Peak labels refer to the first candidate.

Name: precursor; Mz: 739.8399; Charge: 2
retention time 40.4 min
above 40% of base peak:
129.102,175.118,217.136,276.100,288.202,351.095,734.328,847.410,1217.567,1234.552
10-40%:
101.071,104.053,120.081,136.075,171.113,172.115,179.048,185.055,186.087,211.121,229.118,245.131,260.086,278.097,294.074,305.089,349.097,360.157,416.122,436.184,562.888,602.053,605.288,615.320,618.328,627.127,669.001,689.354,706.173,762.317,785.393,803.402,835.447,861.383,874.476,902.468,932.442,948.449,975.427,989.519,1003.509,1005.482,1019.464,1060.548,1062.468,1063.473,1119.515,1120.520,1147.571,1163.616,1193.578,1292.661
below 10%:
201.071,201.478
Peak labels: 288.202 y2; 217.136 a2; 175.118 y1; 1234.552 y11; 847.410 y7; 734.328 y6; 1005.482 y9; 245.131 b2; 104.053 immonium M; 605.288 y5; 1120.520 y10+i; 1119.515 y10; 360.157 b3
Candidates:
* MLDNGTIESDDIR, 90%
Mods: none
Monoisotopic mass: 1477.6719 Da
Mass error: -4.5 ppm
Bond coverage: 8 of 12
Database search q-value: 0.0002
Order taken from the database: M1-L2, G5-T6, S9-D11

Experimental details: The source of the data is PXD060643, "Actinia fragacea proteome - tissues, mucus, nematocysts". Organism of origin: Actinia fragacea. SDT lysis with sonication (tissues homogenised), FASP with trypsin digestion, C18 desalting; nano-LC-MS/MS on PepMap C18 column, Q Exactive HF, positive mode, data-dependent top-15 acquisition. Sample details: material: nematocysts; extract: SDT buffer protein extract, trypsin digest. Digestion enzyme: trypsin. Measured on Q Exactive HF.